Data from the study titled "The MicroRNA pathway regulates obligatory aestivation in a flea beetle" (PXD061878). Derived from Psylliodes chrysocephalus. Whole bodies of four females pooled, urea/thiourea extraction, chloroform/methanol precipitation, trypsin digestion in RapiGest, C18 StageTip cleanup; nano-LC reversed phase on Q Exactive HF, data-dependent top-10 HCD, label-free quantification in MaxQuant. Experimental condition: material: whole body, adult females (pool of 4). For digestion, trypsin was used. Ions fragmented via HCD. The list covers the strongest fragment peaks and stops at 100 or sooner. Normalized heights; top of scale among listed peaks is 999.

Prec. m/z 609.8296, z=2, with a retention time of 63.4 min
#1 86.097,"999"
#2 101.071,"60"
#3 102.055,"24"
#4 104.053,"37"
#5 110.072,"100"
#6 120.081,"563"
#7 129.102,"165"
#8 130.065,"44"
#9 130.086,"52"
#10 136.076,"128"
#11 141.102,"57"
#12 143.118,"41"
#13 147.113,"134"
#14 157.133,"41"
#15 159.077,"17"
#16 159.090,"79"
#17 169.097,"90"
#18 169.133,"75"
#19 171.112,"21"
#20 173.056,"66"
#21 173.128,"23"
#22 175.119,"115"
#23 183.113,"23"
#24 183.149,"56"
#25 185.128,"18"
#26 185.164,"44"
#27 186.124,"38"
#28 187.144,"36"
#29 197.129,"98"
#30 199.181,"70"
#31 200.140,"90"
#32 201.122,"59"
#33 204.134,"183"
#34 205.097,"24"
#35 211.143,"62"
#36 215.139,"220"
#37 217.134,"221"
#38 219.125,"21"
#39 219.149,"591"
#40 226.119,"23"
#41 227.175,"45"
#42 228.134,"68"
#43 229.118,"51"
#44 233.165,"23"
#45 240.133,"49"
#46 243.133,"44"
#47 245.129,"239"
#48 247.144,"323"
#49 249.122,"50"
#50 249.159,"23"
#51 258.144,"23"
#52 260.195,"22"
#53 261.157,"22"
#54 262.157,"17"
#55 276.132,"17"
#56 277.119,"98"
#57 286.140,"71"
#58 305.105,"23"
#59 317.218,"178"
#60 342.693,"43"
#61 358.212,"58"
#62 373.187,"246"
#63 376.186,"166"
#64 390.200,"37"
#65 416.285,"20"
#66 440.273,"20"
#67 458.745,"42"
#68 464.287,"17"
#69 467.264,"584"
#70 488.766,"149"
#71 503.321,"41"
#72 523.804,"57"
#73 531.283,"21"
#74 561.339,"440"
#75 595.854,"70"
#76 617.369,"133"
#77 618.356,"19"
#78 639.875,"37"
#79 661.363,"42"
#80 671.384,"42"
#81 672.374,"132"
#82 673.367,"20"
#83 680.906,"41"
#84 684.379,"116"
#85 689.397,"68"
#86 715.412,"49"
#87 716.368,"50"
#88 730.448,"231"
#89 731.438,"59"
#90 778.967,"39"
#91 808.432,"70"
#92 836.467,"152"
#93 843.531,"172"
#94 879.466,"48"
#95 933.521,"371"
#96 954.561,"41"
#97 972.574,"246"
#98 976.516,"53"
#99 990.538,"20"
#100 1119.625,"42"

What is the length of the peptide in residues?
It has 11 residues.

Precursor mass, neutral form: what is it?
Mass (neutral) 1217.645 Da, computed as (m/z − 1.00728) × 2.

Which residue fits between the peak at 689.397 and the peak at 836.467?
The separation is 147.070, consistent with phenylalanine (F) at residue mass 147.068.

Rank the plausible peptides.
GDLPFQPFLGK (confident, 99%)

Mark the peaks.
86.10,L/I immonium
467.26,y8²⁺
120.08,F immonium
561.34,y5
933.52,y8
373.19,internal PFQ
204.13,y2
317.22,y3
129.10,y1-H2O
836.47,y7
147.11,y1
672.37,y6-NH3
286.14,b3
689.40,y6
173.06,b2
101.07,Q immonium
358.21,internal LPF
523.80,y9²⁺
130.09,y1-NH3
458.75,y8-NH3²⁺
186.12,y2-H2O
258.14,a3
464.29,y4
Probably mixed in: VFEILNSVGIK (2+), giving b2 247.14, y2 260.20, b3 376.19, y4 416.29, y5 503.32, y7 730.45, y8 843.53, y9 972.57